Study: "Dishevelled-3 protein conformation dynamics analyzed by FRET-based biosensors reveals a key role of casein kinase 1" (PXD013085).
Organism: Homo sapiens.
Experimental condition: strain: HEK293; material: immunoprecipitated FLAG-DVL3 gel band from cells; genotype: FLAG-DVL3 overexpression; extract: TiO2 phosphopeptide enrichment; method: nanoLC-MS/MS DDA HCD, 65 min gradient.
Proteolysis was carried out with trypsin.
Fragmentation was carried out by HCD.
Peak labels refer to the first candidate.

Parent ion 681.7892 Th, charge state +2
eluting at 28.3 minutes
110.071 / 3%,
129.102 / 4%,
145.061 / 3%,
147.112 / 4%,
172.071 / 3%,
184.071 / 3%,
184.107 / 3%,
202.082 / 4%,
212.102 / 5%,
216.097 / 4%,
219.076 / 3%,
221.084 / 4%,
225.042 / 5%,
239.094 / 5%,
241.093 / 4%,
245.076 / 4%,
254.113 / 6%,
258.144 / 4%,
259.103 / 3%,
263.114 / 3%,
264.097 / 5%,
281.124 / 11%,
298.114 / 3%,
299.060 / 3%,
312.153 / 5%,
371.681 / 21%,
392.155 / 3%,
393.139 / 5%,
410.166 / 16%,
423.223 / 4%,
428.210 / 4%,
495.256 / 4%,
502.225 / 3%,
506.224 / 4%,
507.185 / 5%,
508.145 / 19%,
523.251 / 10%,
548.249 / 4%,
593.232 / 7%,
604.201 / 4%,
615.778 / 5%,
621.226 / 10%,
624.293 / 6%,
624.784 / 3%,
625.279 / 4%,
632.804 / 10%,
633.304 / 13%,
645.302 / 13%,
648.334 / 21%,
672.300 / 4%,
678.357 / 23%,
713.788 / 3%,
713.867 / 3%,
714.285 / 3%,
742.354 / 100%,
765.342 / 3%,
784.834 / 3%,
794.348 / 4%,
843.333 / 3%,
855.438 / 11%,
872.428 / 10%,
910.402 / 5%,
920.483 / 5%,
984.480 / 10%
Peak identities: 548.25 y4, 645.30 y5 +P, 742.35 y6 +P, 371.68 y6^2, 855.44 y7 +L, 984.48 y8 +E, 212.10 b2 +NP, 508.15 b4 +S[+79.9663]E, 621.23 b5 +L, 678.36 y6-CH4SO, 920.48 y8-CH4SO, 281.12 b3-H3PO4, 410.17 b4-H3PO4, 523.25 b5-H3PO4, 604.20 b5-NH3, 184.11 a2, 593.23 a5, 632.80 prec-H3PO4^2, 507.19 int PS[+79.9663]EL, 633.30 prec-H3PO4^2+i
Best match: NPS[+79.9663]ELPPPM[+15.9949]ER
Confidence: 0.98
Mods: phosphorylation on S3 and oxidation on M9
Elemental formula: C54H88N15O22PS
Calculated mass: 1361.5687 Da
Precursor mass error: -3.5 ppm
Matched intensity: 61%
Bond coverage: 6 of 10
Measured neutral mass: 1361.564 Da
Stretches of unproven order: N1-P2, P8-R11